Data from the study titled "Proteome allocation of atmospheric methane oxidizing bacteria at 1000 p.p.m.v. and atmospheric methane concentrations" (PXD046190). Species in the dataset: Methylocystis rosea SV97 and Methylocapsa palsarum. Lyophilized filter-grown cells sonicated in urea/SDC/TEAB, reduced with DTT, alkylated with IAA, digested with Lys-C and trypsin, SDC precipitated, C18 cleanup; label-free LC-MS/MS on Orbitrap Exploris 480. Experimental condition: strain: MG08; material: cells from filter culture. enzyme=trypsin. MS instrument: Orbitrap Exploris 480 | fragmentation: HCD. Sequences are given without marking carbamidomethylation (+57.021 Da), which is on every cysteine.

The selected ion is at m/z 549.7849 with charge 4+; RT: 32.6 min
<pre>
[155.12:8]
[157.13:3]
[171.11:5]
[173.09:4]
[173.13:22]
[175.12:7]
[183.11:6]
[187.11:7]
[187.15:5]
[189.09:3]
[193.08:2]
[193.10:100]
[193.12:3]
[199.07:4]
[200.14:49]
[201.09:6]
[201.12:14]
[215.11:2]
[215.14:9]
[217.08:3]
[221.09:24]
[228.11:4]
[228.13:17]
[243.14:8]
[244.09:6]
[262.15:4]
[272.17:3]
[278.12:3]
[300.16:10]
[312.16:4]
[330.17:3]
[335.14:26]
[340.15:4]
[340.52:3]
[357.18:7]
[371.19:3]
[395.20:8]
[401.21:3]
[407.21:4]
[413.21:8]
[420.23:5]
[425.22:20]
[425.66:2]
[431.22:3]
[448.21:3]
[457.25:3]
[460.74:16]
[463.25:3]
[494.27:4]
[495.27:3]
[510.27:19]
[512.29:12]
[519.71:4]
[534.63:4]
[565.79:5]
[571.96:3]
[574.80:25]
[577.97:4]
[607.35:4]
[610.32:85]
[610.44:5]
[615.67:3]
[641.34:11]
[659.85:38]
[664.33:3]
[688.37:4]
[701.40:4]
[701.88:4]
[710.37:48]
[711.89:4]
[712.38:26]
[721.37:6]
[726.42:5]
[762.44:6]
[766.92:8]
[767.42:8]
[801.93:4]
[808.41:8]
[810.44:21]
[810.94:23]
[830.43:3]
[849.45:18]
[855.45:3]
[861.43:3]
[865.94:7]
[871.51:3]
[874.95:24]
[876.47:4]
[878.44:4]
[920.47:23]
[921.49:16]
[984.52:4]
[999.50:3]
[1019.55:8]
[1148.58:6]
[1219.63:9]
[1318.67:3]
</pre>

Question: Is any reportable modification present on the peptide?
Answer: No, none.

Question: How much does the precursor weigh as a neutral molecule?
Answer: 2195.110 Da, found by subtracting 1.00728 from the m/z and multiplying the difference by 4.

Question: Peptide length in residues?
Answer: It contains 20 residues.

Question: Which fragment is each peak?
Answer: 175.12 -> y1; 262.15 -> y2; 512.29 -> y4; 641.34 -> y5; 712.38 -> y6; 849.45 -> y7; 425.22 -> y7^2; 920.47 -> y8; 460.74 -> y8^2; 1019.55 -> y9; 510.27 -> y9^2; 340.52 -> y9^3; 1148.58 -> y10; 574.80 -> y10^2; 1219.63 -> y11; 610.32 -> y11^2; 407.21 -> y11^3; 1318.67 -> y12; 659.85 -> y12^2; 710.37 -> y13^2; 766.92 -> y14^2; 810.44 -> y15^2; 874.95 -> y16^2; 221.09 -> b2; 335.14 -> b3; 448.21 -> b4; 878.44 -> b8; 495.27 -> y4-17; 565.79 -> y10-18^2; 801.93 -> y15-17^2; 865.94 -> y16-18^2; 193.10 -> a2; 420.23 -> a4; 171.11 -> int VA; 173.09 -> int AE-28; 173.13 -> int SL-28; 183.11 -> int SL-18; 187.15 -> int LT-28; 189.09 -> int ES-28; 199.07 -> int ES-18; 200.14 -> int NI-28; 201.09 -> int AE; 201.12 -> int SL; 215.14 -> int LT; 217.08 -> int ES; 228.13 -> int NI; 243.14 -> int IE; 278.12 -> int YN; 300.16 -> int VAE; 312.16 -> int IES-18; 330.17 -> int IES; 357.18 -> int NIE; 371.19 -> int AEVA; 401.21 -> int TVAE; 767.42 -> y14^2 iso1; 810.94 -> y15^2 iso1

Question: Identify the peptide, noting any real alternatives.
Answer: GYNIESLTVAEVAHAEHLSR
P(correct): 99%
Alternatives: n/a

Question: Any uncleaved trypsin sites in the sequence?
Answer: None were missed.

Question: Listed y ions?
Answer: y1, y2, y4, y5, y6, y7, y8, y9, y10, y11, y12, y13, y14, y15 and y16.